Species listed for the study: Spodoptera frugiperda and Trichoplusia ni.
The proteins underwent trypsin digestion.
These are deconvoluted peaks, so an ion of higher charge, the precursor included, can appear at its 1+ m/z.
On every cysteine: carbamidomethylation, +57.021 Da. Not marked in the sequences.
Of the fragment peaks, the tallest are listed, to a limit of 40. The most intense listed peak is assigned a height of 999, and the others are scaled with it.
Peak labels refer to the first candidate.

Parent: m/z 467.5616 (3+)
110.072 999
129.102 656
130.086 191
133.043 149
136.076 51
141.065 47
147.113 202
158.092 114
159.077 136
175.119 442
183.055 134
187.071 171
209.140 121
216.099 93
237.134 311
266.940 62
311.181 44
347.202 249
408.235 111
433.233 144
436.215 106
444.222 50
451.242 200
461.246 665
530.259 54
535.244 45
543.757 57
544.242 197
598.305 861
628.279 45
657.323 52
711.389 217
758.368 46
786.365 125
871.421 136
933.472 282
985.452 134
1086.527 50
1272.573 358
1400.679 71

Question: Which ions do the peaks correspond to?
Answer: y1+ +R at 175.119 | y3+ +AT at 347.202 | y4+ +N at 461.246 | y5+ +H at 598.305 | y6+ +L at 711.389 | y7+ +C at 871.421 | y7++ at 436.215 | y8+ +N at 985.452 | y9++ +T at 543.757 | y11+ +GE at 1272.573 | b5+ at 530.259 | y1-NH3+ at 158.092 | y4-NH3+ at 444.222 | y9-NH3++ at 535.244 | y11-NH3++ at 628.279 | int GE-CO at 159.077 | int GE at 187.071 | int TN at 216.099 | immonium H at 110.072 | immonium C(cam) at 133.043

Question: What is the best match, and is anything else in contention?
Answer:
#1 KGETNCLHNATR (prob. 0.99)

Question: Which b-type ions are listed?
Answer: b5.

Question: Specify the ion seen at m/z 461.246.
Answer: The peak at m/z 461.246 is y4+: the last 4 residues (NATR), charge 1+.

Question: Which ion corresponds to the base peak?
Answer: It is immonium H at m/z 110.072: the immonium ion of histidine.